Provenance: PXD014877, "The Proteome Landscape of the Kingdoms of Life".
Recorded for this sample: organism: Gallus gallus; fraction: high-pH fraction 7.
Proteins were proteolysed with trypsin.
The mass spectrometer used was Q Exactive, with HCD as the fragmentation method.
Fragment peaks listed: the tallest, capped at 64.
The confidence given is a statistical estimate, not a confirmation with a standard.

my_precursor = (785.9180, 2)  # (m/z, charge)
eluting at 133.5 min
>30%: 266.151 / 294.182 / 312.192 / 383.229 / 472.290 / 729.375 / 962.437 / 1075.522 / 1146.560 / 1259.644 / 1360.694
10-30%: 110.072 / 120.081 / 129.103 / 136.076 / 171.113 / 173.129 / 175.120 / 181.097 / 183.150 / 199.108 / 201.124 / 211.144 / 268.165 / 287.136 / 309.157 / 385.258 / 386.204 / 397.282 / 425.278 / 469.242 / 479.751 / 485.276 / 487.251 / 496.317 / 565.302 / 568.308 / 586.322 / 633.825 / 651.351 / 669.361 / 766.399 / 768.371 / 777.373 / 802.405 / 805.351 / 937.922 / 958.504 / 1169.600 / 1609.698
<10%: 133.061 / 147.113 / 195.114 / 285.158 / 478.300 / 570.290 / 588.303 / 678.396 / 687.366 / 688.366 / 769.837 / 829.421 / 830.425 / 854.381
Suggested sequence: IPTIALC[Carbamidomethyl]NTDSPLR
Probability correct: 0.50
Lower-ranked matches: LPTIALC[Carbamidomethyl]NTDSPLR (0.50)
These differ only by I and L, which have the same mass.
Neutral mass: 1569.821 Da
Fragment annotation, assuming the first: int. PT-CO = 171.113 | y1+ = 175.120 | int. PT-H2O = 181.097 | a2+ = 183.150 | int. PT = 199.108 | b2+ = 211.144 | b3-H2O+ = 294.182 | b3+ = 312.192 | int. PTIA = 383.229 | y3+ = 385.258 | a4+ = 397.282 | b4+ = 425.278 | y4+ = 472.290 | b5-H2O+ = 478.300 | b5+ = 496.317 | y5-NH3+ = 570.290 | y6+ = 688.366 | y13++ = 729.375 | y7+ = 802.405 | y8+ = 962.437 | y9+ = 1075.522 | y10+ = 1146.560 | y11+ = 1259.644 | y12+ = 1360.694